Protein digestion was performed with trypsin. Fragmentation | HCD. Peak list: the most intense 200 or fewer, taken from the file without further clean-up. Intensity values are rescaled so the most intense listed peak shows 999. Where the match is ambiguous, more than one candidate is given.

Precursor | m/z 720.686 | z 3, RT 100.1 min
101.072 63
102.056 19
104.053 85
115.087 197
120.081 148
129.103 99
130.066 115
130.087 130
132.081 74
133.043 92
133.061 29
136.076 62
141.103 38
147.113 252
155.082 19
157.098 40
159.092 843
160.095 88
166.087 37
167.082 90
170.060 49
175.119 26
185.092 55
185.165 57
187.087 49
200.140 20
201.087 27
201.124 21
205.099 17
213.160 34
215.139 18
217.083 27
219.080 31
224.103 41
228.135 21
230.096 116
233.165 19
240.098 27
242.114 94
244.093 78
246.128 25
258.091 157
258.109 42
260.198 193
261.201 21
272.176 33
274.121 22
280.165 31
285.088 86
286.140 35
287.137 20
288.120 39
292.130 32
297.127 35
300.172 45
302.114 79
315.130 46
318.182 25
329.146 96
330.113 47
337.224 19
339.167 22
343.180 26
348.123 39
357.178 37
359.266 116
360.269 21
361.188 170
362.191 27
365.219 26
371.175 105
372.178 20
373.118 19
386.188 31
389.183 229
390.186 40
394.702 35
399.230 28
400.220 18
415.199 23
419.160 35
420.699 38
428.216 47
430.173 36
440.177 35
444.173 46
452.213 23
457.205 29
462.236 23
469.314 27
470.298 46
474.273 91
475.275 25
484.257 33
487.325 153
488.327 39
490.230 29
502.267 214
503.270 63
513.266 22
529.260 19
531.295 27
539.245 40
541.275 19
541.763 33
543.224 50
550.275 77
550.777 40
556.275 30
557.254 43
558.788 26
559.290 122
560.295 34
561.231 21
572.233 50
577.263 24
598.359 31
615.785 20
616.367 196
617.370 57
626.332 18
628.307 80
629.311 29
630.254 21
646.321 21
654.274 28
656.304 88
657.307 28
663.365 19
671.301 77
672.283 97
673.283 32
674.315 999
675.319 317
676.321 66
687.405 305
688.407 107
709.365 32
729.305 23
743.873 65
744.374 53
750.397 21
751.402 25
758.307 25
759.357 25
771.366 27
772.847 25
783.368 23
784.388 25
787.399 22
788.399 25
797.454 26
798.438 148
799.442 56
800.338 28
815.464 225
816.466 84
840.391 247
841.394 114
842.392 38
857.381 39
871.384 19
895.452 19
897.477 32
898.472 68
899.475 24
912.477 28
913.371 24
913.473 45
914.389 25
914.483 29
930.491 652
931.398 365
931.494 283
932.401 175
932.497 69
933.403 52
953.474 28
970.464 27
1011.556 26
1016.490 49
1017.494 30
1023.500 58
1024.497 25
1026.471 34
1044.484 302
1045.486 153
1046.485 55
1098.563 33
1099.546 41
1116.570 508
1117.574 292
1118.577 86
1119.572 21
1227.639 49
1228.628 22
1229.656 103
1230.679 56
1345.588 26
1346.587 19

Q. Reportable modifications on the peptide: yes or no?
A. Yes. The peptide carries the following: carbamidomethylation on C9.

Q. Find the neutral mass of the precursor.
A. From (m/z − 1.00728) × 3 we get 2159.036 Da.

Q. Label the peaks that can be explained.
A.
147.113 y1 +K
260.198 y2 +L
359.266 y3 +V
487.325 y4 +Q
616.367 y5 +E
687.405 y6 +A
815.464 y7 +Q
930.491 y8 +D
1116.570 y9 +W
558.788 y9^2
1229.656 y10 +L
743.873 y12^2 +PC[+57.0215]
185.092 b2 +PS
242.114 b3 +G
389.183 b4 +F
502.267 b5 +L
559.290 b6 +G
674.315 b7 +D
771.366 b8 +P
931.398 b9 +C[+57.0215]
1044.484 b10 +L
1345.588 b12 +WD
129.103 y1-H2O
130.087 y1-NH3
469.314 y4-H2O
470.298 y4-NH3
598.359 y5-H2O
300.172 y5-NH3^2
797.454 y7-H2O
798.438 y7-NH3
399.230 y7-H2O^2
912.477 y8-H2O
913.473 y8-NH3
1098.563 y9-H2O
1099.546 y9-NH3
550.275 y9-NH3^2
167.082 b2-H2O
224.103 b3-H2O
371.175 b4-H2O
484.257 b5-H2O
541.275 b6-H2O
656.304 b7-H2O
1026.471 b10-H2O
157.098 a2
361.188 a4
474.273 a5
531.295 a6
646.321 a7
1016.490 a10
185.165 int. VL-CO
200.140 int. QV-CO
201.087 int. AE
205.099 int. GF
213.160 int. VL
228.135 int. QV
230.096 int. PC[+57.0215]-CO
240.098 int. EQ-H2O
244.093 int. DQ
246.128 int. C[+57.0215]L-CO
258.091 int. PC[+57.0215]
258.109 int. EQ
274.121 int. C[+57.0215]L
286.140 int. LGD
292.130 int. SGF
302.114 int. WD
315.130 int. DQA
318.182 int. GFL
329.146 int. QAE
339.167 int. EQV-H2O
357.178 int. EQV
373.118 int. DPC[+57.0215]
415.199 int. LWD
428.216 int. AEQV
430.173 int. WDQ
444.173 int. DQAE
457.205 int. QAEQ
557.254 int. PC[+57.0215]LW
672.283 int. PC[+57.0215]LWD
800.338 int. PC[+57.0215]LWDQ
101.072 Q immonium
102.056 E immonium
120.081 F immonium
133.043 C(cam) immonium
159.092 W immonium
160.095 W immonium 13C
261.201 y2 13C
360.269 y3 13C
362.191 a4 13C
372.178 b4-H2O 13C
390.186 b4 13C
475.275 a5 13C
488.327 y4 13C
503.270 b5 13C
550.777 y9-NH3^2 13C
560.295 b6 13C
617.370 y5 13C
657.307 b7-H2O 13C
673.283 int. PC[+57.0215]LWD 13C
675.319 b7 13C
676.321 b7 13C2
688.407 y6 13C
744.374 y12^2 13C
799.442 y7-NH3 13C
816.466 y7 13C
914.483 y8-NH3 13C
931.494 y8 13C
932.401 b9 13C
932.497 y8 13C2
933.403 b9 13C2
1017.494 a10 13C
1045.486 b10 13C
1046.485 b10 13C2
1117.574 y9 13C
1118.577 y9 13C2
1119.572 y9 13C3
1346.587 b12 13C

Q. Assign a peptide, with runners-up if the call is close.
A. PSGFLGDPC[+57.0215]LWDQAEQVLK (confidence 0.99)

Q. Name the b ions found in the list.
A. b2, b3, b4, b5, b6, b7, b8, b9, b10 and b12.

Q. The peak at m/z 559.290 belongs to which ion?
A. Peak m/z 559.290 -> b6: the first 6 residues (PSGFLG), charge 1+.

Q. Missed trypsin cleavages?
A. None present.

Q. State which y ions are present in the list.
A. y1, y2, y3, y4, y5, y6, y7, y8, y9, y10 and y12.